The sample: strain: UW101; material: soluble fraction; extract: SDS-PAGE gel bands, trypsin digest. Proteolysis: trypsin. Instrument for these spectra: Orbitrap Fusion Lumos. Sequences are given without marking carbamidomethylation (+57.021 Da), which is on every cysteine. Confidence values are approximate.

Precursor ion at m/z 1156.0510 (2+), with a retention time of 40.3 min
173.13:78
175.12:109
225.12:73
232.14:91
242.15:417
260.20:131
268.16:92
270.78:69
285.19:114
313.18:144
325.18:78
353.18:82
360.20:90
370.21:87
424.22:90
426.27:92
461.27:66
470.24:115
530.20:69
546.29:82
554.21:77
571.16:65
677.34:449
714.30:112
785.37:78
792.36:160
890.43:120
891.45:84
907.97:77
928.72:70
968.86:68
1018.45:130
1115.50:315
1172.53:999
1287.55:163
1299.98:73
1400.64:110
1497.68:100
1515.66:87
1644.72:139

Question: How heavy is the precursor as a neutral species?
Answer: Take the m/z, subtract 1.00728, multiply what remains by 2, and you get 2310.087 Da.

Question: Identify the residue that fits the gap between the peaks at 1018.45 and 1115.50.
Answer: The gap amounts to 97.05; the matching residue is proline (P) at residue mass 97.05.

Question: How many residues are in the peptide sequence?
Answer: The peptide has 22 residues.

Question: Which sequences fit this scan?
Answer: IQIGAAIEDLDGPPEDMSVQGR 0.90

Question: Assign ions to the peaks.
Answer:
mz,ion
175.12,y(1) +R
232.14,y(2) +G
360.20,y(3) +Q
546.29,y(5) +SV
677.34,y(6) +M
792.36,y(7) +D
1018.45,y(9) +PE
1115.50,y(10) +P
1172.53,y(11) +G
1287.55,y(12) +D
1400.64,y(13) +L
1515.66,y(14) +D
1644.72,y(15) +E
242.15,b(2) +IQ
225.12,b(2)-17
313.18,IGAA internal
370.21,QIGA internal

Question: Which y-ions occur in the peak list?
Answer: y1, y2, y3, y5, y6, y7, y9, y10, y11, y12, y13, y14 and y15.

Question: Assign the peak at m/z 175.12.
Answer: The m/z 175.12 peak is y(1), meaning the last residue (R), charge 1+.

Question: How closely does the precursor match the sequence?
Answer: Using the theoretical m/z of 1156.0654, one obtains an error of -12.4 ppm.